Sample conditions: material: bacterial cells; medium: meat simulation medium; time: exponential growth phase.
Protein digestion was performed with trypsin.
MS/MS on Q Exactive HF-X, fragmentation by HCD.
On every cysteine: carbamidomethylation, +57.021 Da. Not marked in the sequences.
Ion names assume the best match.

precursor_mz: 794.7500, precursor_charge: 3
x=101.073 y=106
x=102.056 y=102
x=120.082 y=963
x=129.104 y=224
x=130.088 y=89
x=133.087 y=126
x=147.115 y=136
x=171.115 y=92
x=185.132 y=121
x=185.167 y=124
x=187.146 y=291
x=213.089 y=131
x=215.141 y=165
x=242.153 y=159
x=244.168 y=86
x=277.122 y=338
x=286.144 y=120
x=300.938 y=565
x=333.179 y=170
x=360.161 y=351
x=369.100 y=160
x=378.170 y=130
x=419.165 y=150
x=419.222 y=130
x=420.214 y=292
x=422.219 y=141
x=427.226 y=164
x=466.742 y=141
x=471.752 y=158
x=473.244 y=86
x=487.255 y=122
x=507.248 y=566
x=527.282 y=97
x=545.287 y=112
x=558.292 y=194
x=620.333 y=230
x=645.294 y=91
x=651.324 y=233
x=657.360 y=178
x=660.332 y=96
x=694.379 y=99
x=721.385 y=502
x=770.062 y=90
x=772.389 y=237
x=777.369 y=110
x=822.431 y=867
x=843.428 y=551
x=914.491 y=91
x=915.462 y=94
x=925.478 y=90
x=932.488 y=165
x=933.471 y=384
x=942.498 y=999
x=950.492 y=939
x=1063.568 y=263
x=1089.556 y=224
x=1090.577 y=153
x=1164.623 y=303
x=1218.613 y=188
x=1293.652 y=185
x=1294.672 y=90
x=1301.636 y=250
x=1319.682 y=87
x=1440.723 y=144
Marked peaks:
147.115 y1
333.179 y3
420.214 y4
507.248 y5
620.333 y6
721.385 y7
822.431 y8
950.492 y9
1063.568 y10
1164.623 y11
1293.652 y12
1440.723 y13
487.255 b5
558.292 b6
657.360 b7
772.389 b8
843.428 b9
422.219 b9^2
942.498 b10
471.752 b10^2
1089.556 b11
545.287 b11^2
1218.613 b12
1319.682 b13
660.332 b13^2
129.104 y1-H2O
130.088 y1-NH3
932.488 y9-H2O
933.471 y9-NH3
466.742 y9-H2O^2
925.478 b10-NH3
1301.636 b13-H2O
651.324 b13-H2O^2
171.115 internal AV
187.146 internal TI-CO
215.141 internal TI
242.153 internal IQ
277.122 internal FE
286.144 internal AVD
360.161 internal FET-H2O
378.170 internal FET
101.073 immonium Q
102.056 immonium E
120.082 immonium F
Interpretation: KDATAAVDAVFETIQTTLSSGEK
Assignment confidence: firm
Alternatives: -
Modified residues: none
Chemical formula: C102H168N26O39
Monoisotopic mass: 2381.1962 Da
Mass error: +13.4 ppm
Explained intensity: 82%
Backbone bonds with an ion: 17 of 22
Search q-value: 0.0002
Protein's organism: Carnobacterium maltaromaticum